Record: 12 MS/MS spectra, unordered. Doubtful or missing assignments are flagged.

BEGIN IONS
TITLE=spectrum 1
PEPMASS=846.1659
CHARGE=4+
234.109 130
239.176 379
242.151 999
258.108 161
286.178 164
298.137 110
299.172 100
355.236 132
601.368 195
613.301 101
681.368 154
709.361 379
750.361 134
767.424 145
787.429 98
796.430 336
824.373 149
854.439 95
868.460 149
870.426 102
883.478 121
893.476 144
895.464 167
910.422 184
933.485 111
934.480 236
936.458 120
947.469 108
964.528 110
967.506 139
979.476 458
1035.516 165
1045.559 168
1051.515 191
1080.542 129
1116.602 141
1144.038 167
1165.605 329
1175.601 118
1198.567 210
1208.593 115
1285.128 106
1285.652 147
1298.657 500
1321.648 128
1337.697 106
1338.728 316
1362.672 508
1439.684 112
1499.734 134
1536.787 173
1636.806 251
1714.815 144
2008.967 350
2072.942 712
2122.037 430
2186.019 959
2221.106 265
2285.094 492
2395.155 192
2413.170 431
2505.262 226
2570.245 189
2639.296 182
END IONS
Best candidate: LQLQGEAAGVQVIDSYAHHPTEM[Oxidation]TADLEAIR selected as M+2
Posterior probability: 0.90
Not ruled out: LQLQ[Deamidated]GEAAGVQVIDSYAHHPTEM[Oxidation]TADLEAIR selected as M+1 (confidence 0.05)
The extra dalton could be deamidation or an isotope peak.
Interpreted peaks (top candidate): 601.368 y5; 787.429 y7; 1035.516 y9; 1362.672 y12; 1499.734 y13; 750.361 y13^2; 1636.806 y14; 979.476 y17^2; 2072.942 y18; 2186.019 y19; 2285.094 y20; 2413.170 y21; 1285.128 y23^2; 947.469 y26^3; 242.151 b2; 355.236 b3; 868.460 b9; 967.506 b10; 1298.657 y12-64; 2122.037 y19-64; 2221.106 y20-64; 2395.155 y21-18; 1198.567 y21-17^2; 2505.262 y23-64; 258.108 int. GEA; 299.172 int. LQG

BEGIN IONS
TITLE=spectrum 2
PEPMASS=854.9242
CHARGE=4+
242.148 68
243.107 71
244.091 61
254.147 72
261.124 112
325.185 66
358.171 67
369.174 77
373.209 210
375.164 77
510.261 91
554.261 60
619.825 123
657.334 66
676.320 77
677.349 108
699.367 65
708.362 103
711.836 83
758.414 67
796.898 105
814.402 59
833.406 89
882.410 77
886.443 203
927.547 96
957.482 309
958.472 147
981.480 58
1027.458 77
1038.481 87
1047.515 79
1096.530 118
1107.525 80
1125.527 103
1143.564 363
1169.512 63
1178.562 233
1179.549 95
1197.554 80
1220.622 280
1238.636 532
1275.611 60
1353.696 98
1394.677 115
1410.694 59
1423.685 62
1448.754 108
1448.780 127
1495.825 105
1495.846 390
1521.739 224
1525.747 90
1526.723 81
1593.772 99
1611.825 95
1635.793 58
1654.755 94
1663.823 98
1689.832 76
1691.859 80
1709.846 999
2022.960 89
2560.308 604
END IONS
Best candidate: APQVTWATHGEPFVAAVEN[Deamidated]GPLWATQFHPEK
Posterior probability: 0.80
Not ruled out: APQVTWATHGEPFVAAVENGPLWATQFHPEK selected as M+1 (confidence 0.15)
The extra dalton could be deamidation or an isotope peak.
Interpreted peaks (top candidate): 373.209 y3; 510.261 y4; 657.334 y5; 886.443 y7; 957.482 y8; 1143.564 y9; 1353.696 y11; 677.349 y11^2; 1410.694 y12; 1525.747 y13; 1178.562 b11; 1275.611 b12; 711.836 b13^2; 1521.739 b14; 796.898 b15^2; 1663.823 b16; 1635.793 b30^2; 1238.636 y10-18; 619.825 y10-18^2; 242.148 int. VAA; 325.185 int. PQV

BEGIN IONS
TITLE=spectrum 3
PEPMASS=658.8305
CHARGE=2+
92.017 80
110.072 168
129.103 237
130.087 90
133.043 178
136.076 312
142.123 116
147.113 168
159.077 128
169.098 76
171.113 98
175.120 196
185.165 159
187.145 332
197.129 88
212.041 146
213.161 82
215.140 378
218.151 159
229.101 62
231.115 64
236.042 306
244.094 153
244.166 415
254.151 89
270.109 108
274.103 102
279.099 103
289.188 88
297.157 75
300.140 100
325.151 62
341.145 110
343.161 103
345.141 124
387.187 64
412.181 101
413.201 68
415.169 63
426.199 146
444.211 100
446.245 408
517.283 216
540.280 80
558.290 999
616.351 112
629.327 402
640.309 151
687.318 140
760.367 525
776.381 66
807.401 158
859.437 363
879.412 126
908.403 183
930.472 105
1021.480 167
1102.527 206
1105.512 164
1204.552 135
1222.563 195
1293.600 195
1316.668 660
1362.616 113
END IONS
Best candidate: LTGN[Deamidated]AVMAPGDAAK
Posterior probability: 0.99
Interpreted peaks: 147.113 y1; 218.151 y2; 289.188 y3; 558.290 y6; 629.327 y7; 760.367 y8; 859.437 y9; 930.472 y10; 1102.527 y12; 215.140 b2; 387.187 b4; 129.103 y1-18; 130.087 y1-17; 444.211 y5-17; 540.280 y6-18; 197.129 b2-18; 254.151 b3-18; 187.145 a2; 244.166 a3; 244.094 int. GN[Deamidated]A; 270.109 int. PGD; 274.103 int. TGN[Deamidated]; 300.140 int. MAP; 341.145 int. APGD; 343.161 int. GN[Deamidated]AV; 345.141 int. TGN[Deamidated]A; 412.181 int. PGDAA

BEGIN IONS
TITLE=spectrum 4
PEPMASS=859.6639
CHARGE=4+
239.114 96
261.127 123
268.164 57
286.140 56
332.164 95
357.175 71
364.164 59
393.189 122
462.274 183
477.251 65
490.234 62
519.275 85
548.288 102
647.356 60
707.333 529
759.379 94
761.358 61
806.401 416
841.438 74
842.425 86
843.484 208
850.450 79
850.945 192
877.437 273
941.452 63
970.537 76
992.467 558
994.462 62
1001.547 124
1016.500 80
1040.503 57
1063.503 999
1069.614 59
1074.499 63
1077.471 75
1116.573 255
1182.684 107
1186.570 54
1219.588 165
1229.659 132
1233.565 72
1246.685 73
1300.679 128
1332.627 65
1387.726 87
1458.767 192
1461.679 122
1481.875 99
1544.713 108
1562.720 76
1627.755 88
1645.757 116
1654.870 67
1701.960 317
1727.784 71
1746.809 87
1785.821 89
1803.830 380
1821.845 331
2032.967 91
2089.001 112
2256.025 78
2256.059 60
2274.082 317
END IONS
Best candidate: TPGHPEYGHTVGVETTTGPLGQGVAN[Deamidated]AVGMAMAAR
Posterior probability: 0.99
Interpreted peaks: 519.275 y5; 707.333 y7; 806.401 y8; 877.437 y9; 992.467 y10; 1063.503 y11; 1219.588 y13; 759.379 y16^2; 393.189 b4; 490.234 b5; 1077.471 b10; 1233.565 b12; 1332.627 b13; 1461.679 b14; 1562.720 b15; 1821.845 b18; 1016.500 b20^2; 2089.001 b21; 2274.082 b23; 1040.503 b32^3; 1544.713 b15-18; 1645.757 b16-18; 1746.809 b17-18; 1803.830 b18-18; 2256.059 b23-18; 239.114 int. HT; 268.164 int. GPL; 286.140 int. GVE; 357.175 int. TTGP; 364.164 int. HPE

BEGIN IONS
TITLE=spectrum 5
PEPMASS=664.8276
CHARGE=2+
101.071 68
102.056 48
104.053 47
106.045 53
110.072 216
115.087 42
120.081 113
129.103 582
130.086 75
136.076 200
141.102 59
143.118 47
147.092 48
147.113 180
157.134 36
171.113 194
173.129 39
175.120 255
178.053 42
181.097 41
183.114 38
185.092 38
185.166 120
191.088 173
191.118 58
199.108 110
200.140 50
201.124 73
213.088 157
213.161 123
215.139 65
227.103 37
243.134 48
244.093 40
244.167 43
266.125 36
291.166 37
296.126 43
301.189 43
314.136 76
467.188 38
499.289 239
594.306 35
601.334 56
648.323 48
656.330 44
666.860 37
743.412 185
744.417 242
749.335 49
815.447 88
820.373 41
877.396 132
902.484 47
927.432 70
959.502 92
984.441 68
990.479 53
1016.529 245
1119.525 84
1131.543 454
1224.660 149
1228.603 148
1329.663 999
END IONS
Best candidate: TPDGGSAPFPTGPK
Posterior probability: 0.99
Interpreted peaks: 147.113 y1; 244.167 y2; 301.189 y3; 499.289 y5; 743.412 y7; 199.108 b2; 314.136 b3; 927.432 b10; 129.103 y1-18; 130.086 y1-17; 181.097 b2-18; 296.126 b3-18; 171.113 a2; 120.081 imm. F

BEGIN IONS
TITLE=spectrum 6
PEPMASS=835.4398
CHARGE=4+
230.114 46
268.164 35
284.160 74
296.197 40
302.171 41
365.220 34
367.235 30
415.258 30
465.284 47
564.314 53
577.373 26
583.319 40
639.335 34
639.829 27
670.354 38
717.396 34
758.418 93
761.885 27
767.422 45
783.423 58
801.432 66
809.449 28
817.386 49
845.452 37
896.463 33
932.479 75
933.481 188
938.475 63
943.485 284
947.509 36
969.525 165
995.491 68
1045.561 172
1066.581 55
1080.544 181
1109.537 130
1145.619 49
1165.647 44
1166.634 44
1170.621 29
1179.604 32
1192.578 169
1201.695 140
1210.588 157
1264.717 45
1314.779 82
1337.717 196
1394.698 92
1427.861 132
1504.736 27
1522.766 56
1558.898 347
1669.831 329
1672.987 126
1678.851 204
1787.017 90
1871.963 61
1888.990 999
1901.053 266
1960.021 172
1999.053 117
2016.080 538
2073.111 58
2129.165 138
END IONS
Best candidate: IHEALPSGGALVVYDLM[Oxidation]TDPATTTVHDVLQR selected as M+3
Posterior probability: 0.45
Interpreted peaks: 767.422 y6; 1337.717 y12; 564.314 b5; 933.481 b10; 1145.619 b12; 1522.766 b15; 761.885 b15^2; 809.449 b16-18^2

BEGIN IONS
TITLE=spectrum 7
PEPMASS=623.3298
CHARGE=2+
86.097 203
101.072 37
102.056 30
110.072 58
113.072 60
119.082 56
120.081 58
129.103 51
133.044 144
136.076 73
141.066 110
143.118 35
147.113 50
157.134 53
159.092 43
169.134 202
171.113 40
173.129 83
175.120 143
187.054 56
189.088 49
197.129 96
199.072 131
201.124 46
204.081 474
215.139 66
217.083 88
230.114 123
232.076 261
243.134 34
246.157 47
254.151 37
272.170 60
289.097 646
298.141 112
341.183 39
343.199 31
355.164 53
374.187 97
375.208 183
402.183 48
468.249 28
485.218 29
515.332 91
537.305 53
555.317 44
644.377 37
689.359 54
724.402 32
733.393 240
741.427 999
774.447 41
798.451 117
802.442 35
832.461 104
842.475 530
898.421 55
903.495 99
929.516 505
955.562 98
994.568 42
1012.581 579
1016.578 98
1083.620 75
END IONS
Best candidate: DTVPVGSTLPMK selected as M+1
Posterior probability: 0.90
Interpreted peaks: 147.113 y1; 375.208 y3; 733.393 y7; 832.461 y8; 929.516 y9; 217.083 b2; 129.103 y1-18; 199.072 b2-18; 298.141 b3-18; 189.088 a2; 254.151 int. PVG; 341.183 int. PVGS; 555.317 int. PVGSTL; 86.097 imm. L/I

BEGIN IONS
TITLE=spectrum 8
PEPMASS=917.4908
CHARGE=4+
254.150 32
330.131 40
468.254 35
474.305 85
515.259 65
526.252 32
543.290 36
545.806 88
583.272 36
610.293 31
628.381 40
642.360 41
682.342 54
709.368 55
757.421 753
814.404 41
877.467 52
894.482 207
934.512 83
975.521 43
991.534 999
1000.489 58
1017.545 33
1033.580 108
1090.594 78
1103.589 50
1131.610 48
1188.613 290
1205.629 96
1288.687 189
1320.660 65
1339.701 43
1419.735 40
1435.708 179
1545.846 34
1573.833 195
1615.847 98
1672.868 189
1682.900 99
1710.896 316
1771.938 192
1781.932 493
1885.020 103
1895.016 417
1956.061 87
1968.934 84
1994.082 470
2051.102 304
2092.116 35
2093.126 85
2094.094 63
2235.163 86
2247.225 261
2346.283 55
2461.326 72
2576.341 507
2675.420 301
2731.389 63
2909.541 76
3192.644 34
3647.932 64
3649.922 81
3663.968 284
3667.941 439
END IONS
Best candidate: SLASLRPGTYGLTGAGAHAIVGPVVDDVPHPADTVVR selected as M+1
Posterior probability: 0.90
Interpreted peaks: 474.305 y4; 757.421 y7; 894.482 y8; 991.534 y9; 1090.594 y10; 545.806 y10^2; 1205.629 y11; 1320.660 y12; 1419.735 y13; 1615.847 y15; 1672.868 y16; 1771.938 y17; 1885.020 y18; 1956.061 y19; 2093.126 y20; 628.381 b6; 1103.589 b11; 1573.833 b17; 1710.896 b18; 1781.932 b19; 1895.016 b20; 1994.082 b21; 2051.102 b22; 2247.225 b24; 2346.283 b25; 2461.326 b26; 2576.341 b27; 1288.687 b27^2; 2675.420 b28; 2909.541 b30; 3192.644 b33; 642.360 y6-18; 1188.613 y11-17; 934.512 y18-17^2; 254.150 b3-18; 543.290 b11-18^2; 1017.545 b22-17^2; 1545.846 a17; 1682.900 a18; 330.131 int. VDD; 526.252 int. PVVDD

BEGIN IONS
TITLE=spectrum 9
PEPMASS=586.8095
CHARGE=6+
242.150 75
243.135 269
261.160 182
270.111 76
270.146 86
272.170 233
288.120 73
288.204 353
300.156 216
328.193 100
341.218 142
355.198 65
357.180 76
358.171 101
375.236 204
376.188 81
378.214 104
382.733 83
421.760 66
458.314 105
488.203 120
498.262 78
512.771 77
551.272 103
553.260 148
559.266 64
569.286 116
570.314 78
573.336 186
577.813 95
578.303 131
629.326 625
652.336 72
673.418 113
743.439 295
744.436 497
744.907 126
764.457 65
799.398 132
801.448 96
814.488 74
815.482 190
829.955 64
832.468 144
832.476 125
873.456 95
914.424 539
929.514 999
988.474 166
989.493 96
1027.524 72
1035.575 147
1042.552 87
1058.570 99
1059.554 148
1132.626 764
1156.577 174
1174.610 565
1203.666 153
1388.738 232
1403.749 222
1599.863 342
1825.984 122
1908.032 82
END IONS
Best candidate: ASEAAAIVLETAPAPAPEPEPVAEAPAAEPAPARPR selected as M+1
Posterior probability: 0.90
Interpreted peaks: 272.170 y2; 764.457 y7; 382.733 y7^2; 1035.575 y10; 1132.626 y11; 378.214 y11^3; 1203.666 y12; 1403.749 y14; 1599.863 y16; 1825.984 y18; 652.336 y19^3; 288.120 b3; 270.111 b3-18; 270.146 int. TAP; 300.156 int. VAE

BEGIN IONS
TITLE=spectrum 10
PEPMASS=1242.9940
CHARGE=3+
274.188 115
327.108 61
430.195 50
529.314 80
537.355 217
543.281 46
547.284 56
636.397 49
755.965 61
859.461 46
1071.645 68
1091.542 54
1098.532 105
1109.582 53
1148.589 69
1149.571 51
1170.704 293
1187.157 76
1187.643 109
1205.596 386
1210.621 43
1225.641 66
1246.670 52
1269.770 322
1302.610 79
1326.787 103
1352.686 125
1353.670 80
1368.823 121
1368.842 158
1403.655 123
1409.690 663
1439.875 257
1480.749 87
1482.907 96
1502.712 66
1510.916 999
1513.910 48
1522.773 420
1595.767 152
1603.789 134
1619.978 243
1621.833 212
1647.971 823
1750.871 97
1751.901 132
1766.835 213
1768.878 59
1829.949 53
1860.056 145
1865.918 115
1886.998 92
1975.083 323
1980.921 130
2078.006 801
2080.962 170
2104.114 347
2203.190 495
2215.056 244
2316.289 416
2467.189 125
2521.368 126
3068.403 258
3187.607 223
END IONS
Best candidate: LPAVRPPSGPVVVVAAHPDDEVLGFGGTMAQLSGEVR selected as M+2
Posterior probability: 0.99
Interpreted peaks: 274.188 y2; 547.284 y5; 859.461 y8; 1091.542 y10; 1148.589 y11; 1205.596 y12; 1352.686 y13; 1409.690 y14; 1522.773 y15; 1621.833 y16; 1750.871 y17; 1865.918 y18; 1980.921 y19; 2078.006 y20; 2215.056 y21; 537.355 b5; 1071.645 b11; 1170.704 b12; 1269.770 b13; 1368.842 b14; 1439.875 b15; 1510.916 b16; 755.965 b16^2; 1647.971 b17; 1860.056 b19; 1975.083 b20; 2104.114 b21; 2203.190 b22; 2316.289 b23; 1187.157 b24^2; 1619.978 a17

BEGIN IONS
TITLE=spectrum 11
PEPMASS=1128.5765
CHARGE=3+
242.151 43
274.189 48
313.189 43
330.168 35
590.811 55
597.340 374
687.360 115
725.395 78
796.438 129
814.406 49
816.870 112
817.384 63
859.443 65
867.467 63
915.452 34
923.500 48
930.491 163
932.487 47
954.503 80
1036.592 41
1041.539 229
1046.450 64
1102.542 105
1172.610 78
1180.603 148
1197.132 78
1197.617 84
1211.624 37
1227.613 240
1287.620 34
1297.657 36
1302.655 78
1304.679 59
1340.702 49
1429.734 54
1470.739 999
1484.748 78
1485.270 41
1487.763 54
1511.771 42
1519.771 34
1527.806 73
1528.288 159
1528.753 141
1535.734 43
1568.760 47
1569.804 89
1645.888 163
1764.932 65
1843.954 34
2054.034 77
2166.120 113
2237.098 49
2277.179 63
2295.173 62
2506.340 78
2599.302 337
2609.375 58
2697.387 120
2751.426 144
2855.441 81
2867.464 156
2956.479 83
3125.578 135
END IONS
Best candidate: GVVGTTDGSTLVQ[Deamidated]LSTTGHVPASLGDAATPLNMGR selected as M+2
Posterior probability: 0.80
Not ruled out: GVVGTTDGSTLVQLSTTGHVPASLGDAATPLNMGR selected as M+3 (confidence 0.10)
The extra dalton could be deamidation or an isotope peak.
Interpreted peaks (top candidate): 687.360 y6; 859.443 y8; 930.491 y9; 1102.542 y11; 1302.655 y13; 1470.739 y15; 1569.804 y16; 2166.120 y22; 2295.173 y23; 1197.617 y24^2; 1304.679 y26^2; 2867.464 y29; 1484.748 y30^2; 313.189 b4; 1297.657 b28^2; 2277.179 y23-18
Looks chimeric with: VETPTGTVSGATARPDGAVEFLWSSAAQPPEVR, 3+, precursor 1128.57. Ions: 274.189 y2; 330.168 b3; 597.340 y5; 725.395 y6; 796.438 y7; 954.503 y9; 1041.539 y10; 1227.613 y11; 1340.702 y12; 1843.954 y17; 2599.302 y25

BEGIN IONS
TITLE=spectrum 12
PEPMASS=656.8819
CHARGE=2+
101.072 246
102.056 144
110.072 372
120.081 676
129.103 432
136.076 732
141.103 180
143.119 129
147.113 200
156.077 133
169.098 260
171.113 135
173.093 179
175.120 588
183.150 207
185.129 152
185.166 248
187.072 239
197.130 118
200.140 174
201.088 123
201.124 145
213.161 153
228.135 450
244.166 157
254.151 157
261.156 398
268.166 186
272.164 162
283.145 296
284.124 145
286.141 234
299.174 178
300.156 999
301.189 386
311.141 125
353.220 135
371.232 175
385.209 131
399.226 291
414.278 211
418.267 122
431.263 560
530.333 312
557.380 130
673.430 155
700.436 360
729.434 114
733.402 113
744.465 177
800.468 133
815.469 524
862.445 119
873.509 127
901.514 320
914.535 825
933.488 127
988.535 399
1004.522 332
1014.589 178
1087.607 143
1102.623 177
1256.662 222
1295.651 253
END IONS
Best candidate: ADLVVDGIVGIGGK
Posterior probability: 0.90
Interpreted peaks: 147.113 y1; 261.156 y3; 431.263 y5; 530.333 y6; 700.436 y8; 815.469 y9; 914.535 y10; 187.072 b2; 300.156 b3; 399.226 b4; 129.103 y1-18; 272.164 a3; 371.232 a4; 228.135 int. GIG; 286.141 int. DGI; 385.209 int. VDGI

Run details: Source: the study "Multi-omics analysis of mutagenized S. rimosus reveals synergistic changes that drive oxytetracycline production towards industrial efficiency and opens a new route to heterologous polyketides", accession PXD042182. The biological material was derived from Streptomyces rimosus subsp. rimosus. Enzyme used for proteolysis: trypsin. Data were collected on Q Exactive HF. Processing: isotope clusters collapsed and converted to charge 1; other peaks left as measured.